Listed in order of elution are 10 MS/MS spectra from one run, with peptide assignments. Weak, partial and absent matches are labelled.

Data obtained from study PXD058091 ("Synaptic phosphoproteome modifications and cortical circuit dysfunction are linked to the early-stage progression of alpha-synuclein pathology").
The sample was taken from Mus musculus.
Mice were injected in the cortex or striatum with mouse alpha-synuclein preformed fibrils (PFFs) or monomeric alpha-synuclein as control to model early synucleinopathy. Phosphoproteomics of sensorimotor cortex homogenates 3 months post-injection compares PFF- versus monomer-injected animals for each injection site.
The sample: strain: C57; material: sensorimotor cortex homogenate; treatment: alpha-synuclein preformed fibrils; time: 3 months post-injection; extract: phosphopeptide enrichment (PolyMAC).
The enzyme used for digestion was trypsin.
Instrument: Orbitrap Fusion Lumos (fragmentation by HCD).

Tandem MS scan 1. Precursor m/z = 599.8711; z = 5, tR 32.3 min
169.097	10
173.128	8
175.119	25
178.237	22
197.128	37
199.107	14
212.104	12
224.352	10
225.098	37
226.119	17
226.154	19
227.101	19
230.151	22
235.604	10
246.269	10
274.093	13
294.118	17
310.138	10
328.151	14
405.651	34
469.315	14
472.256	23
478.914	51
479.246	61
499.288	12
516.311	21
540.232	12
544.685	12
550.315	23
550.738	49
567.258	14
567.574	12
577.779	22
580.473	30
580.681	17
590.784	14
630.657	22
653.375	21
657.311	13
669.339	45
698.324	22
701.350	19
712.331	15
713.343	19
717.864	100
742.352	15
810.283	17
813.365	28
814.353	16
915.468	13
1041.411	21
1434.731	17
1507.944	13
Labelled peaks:
516.311: y4
653.375: y5 +H
669.339: y11^2
1434.731: y12 +P
717.864: y12^2
478.914: y12^3
630.657: y16^3
225.098: b2 +SH
499.288: y4-17
294.118: b3-98
810.283: b7-98
405.651: b7-98^2
544.685: b9-18^2
310.138: int. TPE-18
328.151: int. TPE
540.232: int. PPTED
479.246: y12^3 M+1
Possible sequences: {"SHS(+79.97)PTHT(+79.97)PTPETKPPTEDELHQQIK": "low, 50%", "SHS(+79.97)PT(+79.97)HTPTPETKPPTEDELHQQIK": "very low, 25%", "SHS(+79.97)PTHTPT(+79.97)PETKPPTEDELHQQIK": "very low, 10%"}
The doubt is over which residue is modified.

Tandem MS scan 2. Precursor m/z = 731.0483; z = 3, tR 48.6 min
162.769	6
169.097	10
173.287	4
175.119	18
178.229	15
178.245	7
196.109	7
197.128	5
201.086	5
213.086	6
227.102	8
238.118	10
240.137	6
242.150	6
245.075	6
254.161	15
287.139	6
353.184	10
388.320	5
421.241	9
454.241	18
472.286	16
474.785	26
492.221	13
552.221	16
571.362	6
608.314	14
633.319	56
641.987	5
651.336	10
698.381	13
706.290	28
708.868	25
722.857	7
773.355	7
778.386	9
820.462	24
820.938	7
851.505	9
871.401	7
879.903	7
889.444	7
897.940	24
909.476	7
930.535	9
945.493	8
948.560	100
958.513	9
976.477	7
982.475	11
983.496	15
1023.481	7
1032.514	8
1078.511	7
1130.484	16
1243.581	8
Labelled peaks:
851.505: y8
948.560: y9 +P
474.785: y9^2
820.462: y16^2
552.221: b4
706.290: b6 +PG
1130.484: b10
1243.581: b11 +I
454.241: b4-98
608.314: b6-98
353.184: b7-98^2
492.221: b9-18^2
1032.514: b10-98
698.381: parent-98^3
213.086: int. DP
254.161: int. PR
Possible sequences: {"LRS(+79.97)DPGPPTEIPGPRPSPLK": "high, 90%"}
Modified residues: phosphorylation on S3
Share of listed intensity explained: 44%

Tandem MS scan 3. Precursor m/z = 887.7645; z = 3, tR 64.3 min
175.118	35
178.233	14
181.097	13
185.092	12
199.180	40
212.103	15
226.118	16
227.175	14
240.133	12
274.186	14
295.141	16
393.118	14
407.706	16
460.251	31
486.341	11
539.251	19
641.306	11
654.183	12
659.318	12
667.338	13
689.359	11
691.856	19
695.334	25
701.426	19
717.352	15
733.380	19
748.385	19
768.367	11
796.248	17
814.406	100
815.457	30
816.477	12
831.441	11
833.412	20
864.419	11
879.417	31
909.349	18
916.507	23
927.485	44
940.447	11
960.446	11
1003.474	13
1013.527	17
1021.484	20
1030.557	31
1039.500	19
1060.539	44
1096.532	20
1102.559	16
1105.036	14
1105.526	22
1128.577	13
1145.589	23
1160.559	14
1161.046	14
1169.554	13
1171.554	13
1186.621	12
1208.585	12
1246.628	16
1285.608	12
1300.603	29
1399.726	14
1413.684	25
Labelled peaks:
175.118: y1 +R
274.186: y2 +V
486.341: y4 +LV
701.426: y6 +SQ
815.457: y7 +N
916.507: y8 +T
1030.557: y9 +N
1145.589: y10 +D
1246.628: y11 +T
227.175: b2 +LL
1169.554: b9
1013.527: y9-17
1128.577: y10-17
1105.036: y19-98^2
1186.621: b10-98
659.318: b11-98^2
1039.500: b18-98^2
199.180: a2
Possible sequences: {"LLQS(+79.97)QYRSLDMTDNTNSQLVVR": "moderate, 65%", "LLQSQYRS(+79.97)LDMTDNTNSQLVVR": "very low, 30%"}
The doubt is over which residue is modified.

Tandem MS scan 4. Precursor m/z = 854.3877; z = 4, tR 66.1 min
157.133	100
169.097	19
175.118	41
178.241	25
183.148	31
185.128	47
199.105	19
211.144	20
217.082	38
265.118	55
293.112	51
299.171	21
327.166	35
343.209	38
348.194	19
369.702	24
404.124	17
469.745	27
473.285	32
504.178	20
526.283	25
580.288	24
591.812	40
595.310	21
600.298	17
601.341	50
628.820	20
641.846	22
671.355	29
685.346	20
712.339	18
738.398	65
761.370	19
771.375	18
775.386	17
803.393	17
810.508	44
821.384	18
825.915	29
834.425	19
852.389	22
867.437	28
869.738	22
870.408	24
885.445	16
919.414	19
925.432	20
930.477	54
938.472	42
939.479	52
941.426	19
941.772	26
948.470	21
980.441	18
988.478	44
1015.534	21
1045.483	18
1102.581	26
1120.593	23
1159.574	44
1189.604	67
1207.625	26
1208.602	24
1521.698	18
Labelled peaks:
175.118: y1 +R
473.285: y4 +ANL
601.341: y5 +Q
738.398: y6 +H
369.702: y6^2
867.437: y7 +E
938.472: y8 +A
469.745: y8^2
526.283: y9^2 +L
988.478: y17^2
185.128: b2 +AL
348.194: b3 +Y
1120.593: y10-98
1207.625: y11-98
834.425: y15-98^2
939.479: y17-98^2
157.133: a2
299.171: int. ANL
404.124: int. ENC(+57.02)
504.178: int. C(+57.02)EVD
671.355: int. PIKC(+57.02)TA
Possible sequences: {"ALYESEENC(+57.02)EVDPIKC(+57.02)TASS(+79.97)LAEHQANLR": "very low, 35%", "ALYESEENC(+57.02)EVDPIKC(+57.02)TAS(+79.97)SLAEHQANLR": "very low, 35%", "ALYESEENC(+57.02)EVDPIKC(+57.02)T(+79.97)ASSLAEHQANLR": "very low, 15%"}
The doubt is over which residue is modified.

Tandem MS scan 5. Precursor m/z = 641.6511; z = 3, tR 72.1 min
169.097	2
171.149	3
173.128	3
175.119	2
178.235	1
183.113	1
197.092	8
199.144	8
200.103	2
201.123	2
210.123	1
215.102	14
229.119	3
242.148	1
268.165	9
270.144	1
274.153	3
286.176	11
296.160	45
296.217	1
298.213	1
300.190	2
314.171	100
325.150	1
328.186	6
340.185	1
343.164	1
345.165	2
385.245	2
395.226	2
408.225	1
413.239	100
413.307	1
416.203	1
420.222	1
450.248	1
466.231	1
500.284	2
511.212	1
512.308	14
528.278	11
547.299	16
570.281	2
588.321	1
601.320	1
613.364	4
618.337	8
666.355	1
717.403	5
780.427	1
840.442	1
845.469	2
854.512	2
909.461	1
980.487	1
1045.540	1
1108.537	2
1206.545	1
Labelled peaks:
175.119: y1 +R
450.248: y4 +GFA
547.299: y5 +P
274.153: y5^2
618.337: y6 +A
717.403: y7 +V
845.469: y8 +Q
1045.540: y10 +EA
1206.545: b12
570.281: b7-98
780.427: b9-98
909.461: b10-98
Possible sequences: {"AASTLGS(+79.97)PLEAQVAPGFAR": "moderate, 70%", "AAS(+79.97)TLGSPLEAQVAPGFAR": "very low, 10%", "AAST(+79.97)LGSPLEAQVAPGFAR": "very low, 10%"}
The doubt is over which residue is modified.

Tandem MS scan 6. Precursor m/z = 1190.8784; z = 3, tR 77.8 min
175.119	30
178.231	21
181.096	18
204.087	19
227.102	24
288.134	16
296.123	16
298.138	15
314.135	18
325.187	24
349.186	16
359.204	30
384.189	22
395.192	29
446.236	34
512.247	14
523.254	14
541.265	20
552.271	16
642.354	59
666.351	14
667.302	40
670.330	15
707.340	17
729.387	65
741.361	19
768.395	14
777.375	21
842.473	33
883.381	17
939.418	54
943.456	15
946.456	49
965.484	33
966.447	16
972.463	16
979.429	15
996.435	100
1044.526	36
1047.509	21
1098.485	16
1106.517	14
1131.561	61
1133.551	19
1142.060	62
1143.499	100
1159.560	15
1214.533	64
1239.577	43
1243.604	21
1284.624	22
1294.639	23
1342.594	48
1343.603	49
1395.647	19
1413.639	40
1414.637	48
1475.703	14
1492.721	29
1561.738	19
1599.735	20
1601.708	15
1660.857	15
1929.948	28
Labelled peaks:
175.119: y1 +R
349.186: y3 +SS
523.254: y5 +SS
667.302: y7 +GS
939.418: y10 +GSQ
996.435: y11 +G
1143.499: y12 +F
1214.533: y13 +A
1342.594: y14 +Q
1413.639: y15 +A
1599.735: y16 +W
1106.517: y22^2
1601.708: y31^2
1395.647: y15-18
666.351: b7-18
296.123: int. PES-18
298.138: int. APE
314.135: int. PES
384.189: int. PSAQ
512.247: int. PSAQQ
541.265: int. PESVQ
1343.603: y14 M+1
1414.637: y15 M+1
Possible sequences: {"SLAPESVQTT(+79.97)PPAPSAQQTWAQAFGGSQGSSSSSR": "very low, 30%", "SLAPES(+79.97)VQTTPPAPSAQQTWAQAFGGSQGSSSSSR": "very low, 30%", "S(+79.97)LAPESVQTTPPAPSAQQTWAQAFGGSQGSSSSSR": "very low, 25%", "SLAPESVQT(+79.97)TPPAPSAQQTWAQAFGGSQGSSSSSR": "very low, 10%"}
The doubt is over which residue is modified.

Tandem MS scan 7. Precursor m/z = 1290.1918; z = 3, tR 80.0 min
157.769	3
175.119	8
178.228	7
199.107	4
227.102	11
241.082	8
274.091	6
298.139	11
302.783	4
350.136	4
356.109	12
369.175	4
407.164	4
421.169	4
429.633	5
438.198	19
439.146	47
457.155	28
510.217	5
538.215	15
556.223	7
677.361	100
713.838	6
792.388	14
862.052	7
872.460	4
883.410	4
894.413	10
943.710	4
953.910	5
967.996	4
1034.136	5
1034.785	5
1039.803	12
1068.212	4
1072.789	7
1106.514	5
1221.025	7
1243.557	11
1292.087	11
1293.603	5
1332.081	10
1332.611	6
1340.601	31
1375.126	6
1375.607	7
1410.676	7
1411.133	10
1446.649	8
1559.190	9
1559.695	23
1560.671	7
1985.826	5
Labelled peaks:
175.119: y1 +R
677.361: y5
792.388: y6 +D
713.838: y11^2
1243.557: y20^2
1292.087: y21^2 +P
1340.601: y22^2 +P
1559.695: y26^2
510.217: y8-17^2
1332.081: y22-17^2
1375.126: y23-98^2
1559.190: y27-98^2
241.082: b2-98
356.109: b3-98
457.155: b4-98
556.223: b5-98
199.107: int. PE-28
227.102: int. PE
298.139: int. PEA
369.175: int. PEAA
Possible sequences: {"(+42.01)-S(+79.97)EDTVPEAAS(+79.97)PPPSQGQHYFDRFSEDDPEYLR": "moderate, 80%", "(+42.01)-SEDT(+79.97)VPEAAS(+79.97)PPPSQGQHYFDRFSEDDPEYLR": "very low, 10%"}
The doubt is over which residue is modified.

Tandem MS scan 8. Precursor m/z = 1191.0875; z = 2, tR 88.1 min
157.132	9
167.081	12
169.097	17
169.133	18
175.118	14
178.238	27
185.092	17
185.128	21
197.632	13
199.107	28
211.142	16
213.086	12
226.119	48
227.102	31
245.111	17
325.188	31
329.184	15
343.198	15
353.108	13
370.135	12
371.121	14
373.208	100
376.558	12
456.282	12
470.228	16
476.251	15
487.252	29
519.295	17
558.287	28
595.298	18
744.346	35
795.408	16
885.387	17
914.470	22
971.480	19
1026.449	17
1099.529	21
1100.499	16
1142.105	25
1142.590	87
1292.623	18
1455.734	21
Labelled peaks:
373.208: y3 +PEK
487.252: y4 +N
558.287: y5 +A
744.346: y7 +AD
971.480: y9 +NI
1099.529: y10 +Q
1455.734: y13 +DKL
185.128: b2 +LA
343.198: b4 +AS
456.282: b5 +L
470.228: y4-17
914.470: y17-98^2
325.188: b4-18
157.132: a2
1142.105: parent-98^2
199.107: int. PE-28
227.102: int. PE
329.184: int. ASLG
Possible sequences: {"LAASLGFS(+79.97)VDKLQNIADANPEK": "high, 85%"}
Modified residues: phosphorylation on S8
Share of listed intensity explained: 50%

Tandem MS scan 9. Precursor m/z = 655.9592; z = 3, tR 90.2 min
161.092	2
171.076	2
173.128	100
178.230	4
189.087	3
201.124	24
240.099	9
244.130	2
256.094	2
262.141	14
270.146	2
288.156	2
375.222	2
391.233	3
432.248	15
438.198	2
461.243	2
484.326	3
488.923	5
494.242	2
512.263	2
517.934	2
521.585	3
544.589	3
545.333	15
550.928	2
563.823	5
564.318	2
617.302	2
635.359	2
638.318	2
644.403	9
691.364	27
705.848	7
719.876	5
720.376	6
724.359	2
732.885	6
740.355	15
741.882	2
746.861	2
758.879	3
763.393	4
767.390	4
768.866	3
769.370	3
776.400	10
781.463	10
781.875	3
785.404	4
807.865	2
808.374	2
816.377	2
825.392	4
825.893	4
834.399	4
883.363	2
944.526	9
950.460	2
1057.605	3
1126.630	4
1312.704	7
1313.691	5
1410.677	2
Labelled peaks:
262.141: y2 +DK
375.222: y3 +L
432.248: y4 +G
545.333: y5 +L
644.403: y6 +V
781.463: y7 +H
391.233: y7^2
944.526: y8 +Y
1057.605: y9 +L
1410.677: y12 +GES(+79.97)
705.848: y12^2
883.363: y15^2 +STS(+79.97)
201.124: b2 +SL
288.156: b3 +S
244.130: y2-18
1126.630: y10-98
563.823: y10-98^2
1312.704: y12-98
740.355: y13-98^2
834.399: y15-98^2
270.146: b3-18
173.128: a2
161.092: int. ST-28
171.076: int. ST-18
189.087: int. ST
Possible sequences: {"SLSTS(+79.97)GES(+79.97)LYHVLGLDK": "high, 90%", "SLST(+79.97)SGES(+79.97)LYHVLGLDK": "very low, 5%"}
The doubt is over which residue is modified.
Modified residues: phosphorylation on S5 and phosphorylation on S8
Share of listed intensity explained: 63%

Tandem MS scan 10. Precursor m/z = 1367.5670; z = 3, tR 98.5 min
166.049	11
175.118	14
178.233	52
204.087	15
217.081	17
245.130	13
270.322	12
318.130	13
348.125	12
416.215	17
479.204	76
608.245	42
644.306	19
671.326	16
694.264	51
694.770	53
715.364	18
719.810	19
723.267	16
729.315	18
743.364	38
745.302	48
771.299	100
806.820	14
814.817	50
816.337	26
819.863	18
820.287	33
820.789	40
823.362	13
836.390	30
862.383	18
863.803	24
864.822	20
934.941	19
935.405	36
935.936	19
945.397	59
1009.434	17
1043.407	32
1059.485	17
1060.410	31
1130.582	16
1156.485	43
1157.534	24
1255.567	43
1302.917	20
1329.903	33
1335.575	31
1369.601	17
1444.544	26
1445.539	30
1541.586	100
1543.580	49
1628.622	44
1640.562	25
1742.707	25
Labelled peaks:
175.118: y1 +R
479.204: y4 +GC(+57.02)S
608.245: y5 +E
745.302: y6 +H
816.337: y7 +A
945.397: y8 +E
1060.410: y9 +D
820.287: y14^2
863.803: y15^2 +S
1043.407: b9
1156.485: b10 +L
1255.567: b11 +V
1369.601: b12 +N
1009.434: b18^2
694.264: y12-98^2
1444.544: y13-98
1541.586: y14-98
771.299: y14-98^2
1628.622: y15-98
814.817: y15-98^2
644.306: b6-98
743.364: b7-98
719.810: b13-18^2
935.405: b17-17^2
217.081: int. SE
245.130: int. ML
318.130: int. TSE
416.215: int. NSLT
694.770: y12-98^2 M+1
820.789: y14^2 M+1
1445.539: y13-98 M+1
Possible sequences: {"TETRSS(+79.97)VSDLVNSLTSEMLMLSPGS(+79.97)EEDEAHEGC(+57.02)SR": "low, 40%", "TETRS(+79.97)SVSDLVNSLTSEMLMLSPGS(+79.97)EEDEAHEGC(+57.02)SR": "very low, 30%", "TET(+79.97)RSSVSDLVNSLTSEMLMLSPGS(+79.97)EEDEAHEGC(+57.02)SR": "very low, 15%", "TETRSSVS(+79.97)DLVNSLTSEMLMLSPGS(+79.97)EEDEAHEGC(+57.02)SR": "very low, 5%"}
The doubt is over which residue is modified.